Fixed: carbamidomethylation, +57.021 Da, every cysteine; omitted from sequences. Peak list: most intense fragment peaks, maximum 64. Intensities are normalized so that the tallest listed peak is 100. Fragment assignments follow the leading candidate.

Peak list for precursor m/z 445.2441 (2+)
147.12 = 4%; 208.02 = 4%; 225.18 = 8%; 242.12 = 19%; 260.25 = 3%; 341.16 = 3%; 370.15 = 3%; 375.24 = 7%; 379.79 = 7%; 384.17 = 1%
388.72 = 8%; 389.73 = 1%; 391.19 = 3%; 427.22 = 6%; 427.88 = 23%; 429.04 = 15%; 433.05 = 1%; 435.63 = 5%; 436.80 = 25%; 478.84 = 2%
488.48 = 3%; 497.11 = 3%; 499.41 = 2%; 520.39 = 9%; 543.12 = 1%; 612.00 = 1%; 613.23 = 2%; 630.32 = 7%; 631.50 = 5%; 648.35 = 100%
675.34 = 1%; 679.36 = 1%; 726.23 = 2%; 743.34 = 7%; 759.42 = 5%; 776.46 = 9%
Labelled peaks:
  147.12 y1
  225.18 b2-NH3
  242.12 b2
  260.25 y2
  370.15 b3
  379.79 y6-H2O^2
  388.72 y6^2
  391.19 y3
  520.39 y4
  613.23 b5-NH3
  648.35 y5
  743.34 b6
  759.42 y6-NH3
  776.46 y6
Best match: LQQEMLK, probability 0.99
PTMs: none; Intensity explained: 61%; Cleavages seen: 6 of 6; Order not fixed by the main ion series: none

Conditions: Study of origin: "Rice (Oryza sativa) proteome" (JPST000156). The biological source of the sample is Oryza sativa. Recorded for this sample: material: undifferentiated cultured cells; extract: tryptic digest. The digesting enzyme was trypsin. Instrument of acquisition: LTQ Orbitrap. Expect fragment mass errors of up to 0.5 m/z.